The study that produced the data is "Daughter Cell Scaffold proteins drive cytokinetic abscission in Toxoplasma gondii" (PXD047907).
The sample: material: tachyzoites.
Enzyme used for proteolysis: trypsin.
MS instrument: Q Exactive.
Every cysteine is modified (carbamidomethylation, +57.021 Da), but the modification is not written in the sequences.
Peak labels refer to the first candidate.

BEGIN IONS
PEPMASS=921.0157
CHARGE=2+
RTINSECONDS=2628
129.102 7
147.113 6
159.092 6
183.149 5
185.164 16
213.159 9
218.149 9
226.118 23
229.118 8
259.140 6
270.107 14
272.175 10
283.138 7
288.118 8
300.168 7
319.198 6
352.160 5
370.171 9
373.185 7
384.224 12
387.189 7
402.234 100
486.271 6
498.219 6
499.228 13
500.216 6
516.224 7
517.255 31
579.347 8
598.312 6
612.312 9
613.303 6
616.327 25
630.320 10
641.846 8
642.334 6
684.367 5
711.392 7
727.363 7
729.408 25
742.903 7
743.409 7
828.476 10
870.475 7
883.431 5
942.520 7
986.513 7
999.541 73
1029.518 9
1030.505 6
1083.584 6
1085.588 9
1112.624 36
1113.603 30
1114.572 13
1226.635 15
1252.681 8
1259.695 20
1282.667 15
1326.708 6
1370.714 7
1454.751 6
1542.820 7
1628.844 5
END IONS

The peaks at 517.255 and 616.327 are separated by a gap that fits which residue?
Peak-to-peak difference 99.072; matches valine (V), residue mass 99.068.

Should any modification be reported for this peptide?
No modifications to list.

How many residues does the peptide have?
Residue count: 18.

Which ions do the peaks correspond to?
{"147.113": "y1", "218.149": "y2", "402.234": "y4", "517.255": "y5", "616.327": "y6", "828.476": "y8", "942.520": "y9", "999.541": "y10", "1259.695": "y12", "742.903": "y14++", "1628.844": "y16", "213.159": "b2", "129.102": "y1-H2O", "384.224": "y4-H2O", "598.312": "y6-H2O", "1370.714": "y13-NH3", "185.164": "a2", "226.118": "internal PQ", "283.138": "internal GPQ", "370.171": "internal SGPQ", "373.185": "internal PQF", "486.271": "internal PQFI", "743.409": "y14++ isotope"}

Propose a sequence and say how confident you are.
{"LVSGPQFIGNVLVDPSAK": "99%"}
Likely interfering peptide: ASEVEVLNEYQFLTAK (2+, m/z 920.97): b3 288.118, y3 319.198, b4 387.189, b5 516.224, y5 579.347, y10 1226.635, y12 1454.751